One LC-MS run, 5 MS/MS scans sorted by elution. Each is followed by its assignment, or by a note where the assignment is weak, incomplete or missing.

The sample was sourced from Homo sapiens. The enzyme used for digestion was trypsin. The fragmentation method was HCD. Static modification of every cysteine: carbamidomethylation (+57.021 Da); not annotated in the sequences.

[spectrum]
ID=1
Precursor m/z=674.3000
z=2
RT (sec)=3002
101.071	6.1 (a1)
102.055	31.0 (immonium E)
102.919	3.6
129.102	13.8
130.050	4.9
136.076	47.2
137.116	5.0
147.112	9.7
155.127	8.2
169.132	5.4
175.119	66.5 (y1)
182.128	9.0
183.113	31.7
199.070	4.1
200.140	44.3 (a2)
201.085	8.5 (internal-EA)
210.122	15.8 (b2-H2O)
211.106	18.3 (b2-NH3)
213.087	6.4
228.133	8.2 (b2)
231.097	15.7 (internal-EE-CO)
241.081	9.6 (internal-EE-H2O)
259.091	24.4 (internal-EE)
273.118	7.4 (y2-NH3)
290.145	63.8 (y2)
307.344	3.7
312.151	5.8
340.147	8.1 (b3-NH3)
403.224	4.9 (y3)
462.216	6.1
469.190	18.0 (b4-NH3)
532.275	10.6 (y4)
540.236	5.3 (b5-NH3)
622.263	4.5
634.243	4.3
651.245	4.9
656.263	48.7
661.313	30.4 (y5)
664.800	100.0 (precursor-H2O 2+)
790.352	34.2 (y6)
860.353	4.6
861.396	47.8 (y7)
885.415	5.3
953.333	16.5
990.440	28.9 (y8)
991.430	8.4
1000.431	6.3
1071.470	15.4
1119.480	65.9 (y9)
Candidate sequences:
1. QVEEAEEEIDR picked at isotope +1 (50%)
2. Q(deam)VEEAEEEIDR (35%)
Deamidation and a 13C precursor both add about 1 Da.
Taxon: Homo sapiens; Measured neutral mass: 1346.585 Da (M+1 peak)

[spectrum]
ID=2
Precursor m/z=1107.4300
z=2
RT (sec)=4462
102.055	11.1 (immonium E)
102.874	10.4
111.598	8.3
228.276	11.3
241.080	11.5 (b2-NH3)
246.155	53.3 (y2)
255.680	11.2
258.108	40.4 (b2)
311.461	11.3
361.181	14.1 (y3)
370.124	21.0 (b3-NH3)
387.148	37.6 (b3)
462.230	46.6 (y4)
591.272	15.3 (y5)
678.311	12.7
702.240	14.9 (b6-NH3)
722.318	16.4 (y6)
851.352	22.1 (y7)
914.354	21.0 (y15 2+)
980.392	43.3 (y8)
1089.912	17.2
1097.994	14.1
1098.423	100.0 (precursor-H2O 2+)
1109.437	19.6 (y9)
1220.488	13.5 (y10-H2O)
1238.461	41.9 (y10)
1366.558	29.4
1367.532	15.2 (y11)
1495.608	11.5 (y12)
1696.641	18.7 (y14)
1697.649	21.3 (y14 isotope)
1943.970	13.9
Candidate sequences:
1. QEEMNSQQ(deam)EEEEMETDAR (50%)
2. QEEMN(deam)SQQEEEEMETDAR (30%)
3. QEEMNSQ(deam)QEEEEMETDAR (15%)
The site of the modification is ambiguous.
Taxon: Homo sapiens; Measured neutral mass: 2212.845 Da

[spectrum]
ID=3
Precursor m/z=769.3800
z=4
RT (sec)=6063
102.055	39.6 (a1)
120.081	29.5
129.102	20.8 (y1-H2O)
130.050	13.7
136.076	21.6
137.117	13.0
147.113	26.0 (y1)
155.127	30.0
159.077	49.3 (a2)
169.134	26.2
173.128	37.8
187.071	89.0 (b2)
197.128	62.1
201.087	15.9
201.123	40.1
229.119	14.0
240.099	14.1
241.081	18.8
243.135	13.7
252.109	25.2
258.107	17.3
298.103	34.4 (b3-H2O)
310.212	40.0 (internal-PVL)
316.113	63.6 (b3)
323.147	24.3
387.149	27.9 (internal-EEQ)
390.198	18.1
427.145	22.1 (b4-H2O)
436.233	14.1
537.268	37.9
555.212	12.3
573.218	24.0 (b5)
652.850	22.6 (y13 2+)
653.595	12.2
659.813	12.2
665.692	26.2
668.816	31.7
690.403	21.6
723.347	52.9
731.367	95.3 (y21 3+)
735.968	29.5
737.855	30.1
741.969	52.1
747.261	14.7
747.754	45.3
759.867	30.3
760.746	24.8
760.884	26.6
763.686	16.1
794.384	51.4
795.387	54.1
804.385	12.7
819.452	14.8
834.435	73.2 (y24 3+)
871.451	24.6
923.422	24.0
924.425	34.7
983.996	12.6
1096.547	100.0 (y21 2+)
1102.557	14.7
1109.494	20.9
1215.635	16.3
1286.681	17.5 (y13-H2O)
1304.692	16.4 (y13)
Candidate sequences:
1. EGEEQPVLPEETESSKPGPSAHDLAAQLK picked at isotope +1 (60%)
2. something else (40%)
Measured neutral mass: 3073.491 Da (M+1 peak)

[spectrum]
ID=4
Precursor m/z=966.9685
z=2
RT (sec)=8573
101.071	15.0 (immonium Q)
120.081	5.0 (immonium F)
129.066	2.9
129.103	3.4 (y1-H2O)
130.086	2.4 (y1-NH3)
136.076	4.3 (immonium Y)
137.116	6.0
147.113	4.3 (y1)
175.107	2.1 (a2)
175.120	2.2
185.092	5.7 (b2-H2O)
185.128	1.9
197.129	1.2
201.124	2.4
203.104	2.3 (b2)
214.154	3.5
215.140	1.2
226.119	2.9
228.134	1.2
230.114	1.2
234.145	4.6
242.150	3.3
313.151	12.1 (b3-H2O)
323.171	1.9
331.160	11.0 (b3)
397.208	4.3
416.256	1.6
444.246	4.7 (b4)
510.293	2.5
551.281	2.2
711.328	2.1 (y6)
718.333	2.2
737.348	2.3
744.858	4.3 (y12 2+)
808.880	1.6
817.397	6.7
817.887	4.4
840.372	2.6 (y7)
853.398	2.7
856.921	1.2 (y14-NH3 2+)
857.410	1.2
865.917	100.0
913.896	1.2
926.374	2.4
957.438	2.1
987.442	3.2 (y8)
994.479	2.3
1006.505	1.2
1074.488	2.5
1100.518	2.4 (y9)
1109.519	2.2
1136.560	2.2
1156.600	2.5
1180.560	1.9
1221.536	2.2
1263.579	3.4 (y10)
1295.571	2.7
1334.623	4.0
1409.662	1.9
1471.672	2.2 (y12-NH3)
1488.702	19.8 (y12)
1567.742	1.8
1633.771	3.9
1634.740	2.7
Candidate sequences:
1. TTQIPQYLFEEGYTNK picked at isotope +1 (90%)
Taxon: Homo sapiens; Measured neutral mass: 1931.922 Da (M+1 peak)

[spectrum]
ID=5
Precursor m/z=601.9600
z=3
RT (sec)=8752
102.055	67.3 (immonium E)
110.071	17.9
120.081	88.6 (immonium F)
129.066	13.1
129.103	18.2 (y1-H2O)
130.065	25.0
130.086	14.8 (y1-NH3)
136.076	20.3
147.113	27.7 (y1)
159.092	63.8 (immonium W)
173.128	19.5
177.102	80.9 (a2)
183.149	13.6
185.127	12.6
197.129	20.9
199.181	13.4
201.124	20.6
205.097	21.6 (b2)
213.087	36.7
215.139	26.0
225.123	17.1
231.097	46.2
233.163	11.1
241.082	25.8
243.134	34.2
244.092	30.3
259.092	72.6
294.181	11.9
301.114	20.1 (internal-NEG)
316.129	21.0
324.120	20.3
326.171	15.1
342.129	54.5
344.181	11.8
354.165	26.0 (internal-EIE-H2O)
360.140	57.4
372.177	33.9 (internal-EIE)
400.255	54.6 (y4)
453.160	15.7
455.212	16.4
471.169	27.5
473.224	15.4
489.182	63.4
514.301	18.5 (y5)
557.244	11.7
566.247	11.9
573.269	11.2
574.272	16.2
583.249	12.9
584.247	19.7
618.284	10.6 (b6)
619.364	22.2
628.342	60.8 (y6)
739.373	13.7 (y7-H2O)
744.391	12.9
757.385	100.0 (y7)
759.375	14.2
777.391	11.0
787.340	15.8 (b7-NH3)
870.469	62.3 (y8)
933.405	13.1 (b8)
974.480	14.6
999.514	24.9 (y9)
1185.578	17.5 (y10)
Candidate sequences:
1. GFNEGLWEIENNPGVK picked at isotope +1 (85%)
2. GFN(deam)EGLWEIENNPGVK (5%)
Deamidation and a 13C precursor both add about 1 Da.
Taxon: Homo sapiens; Measured neutral mass: 1802.858 Da (M+1 peak)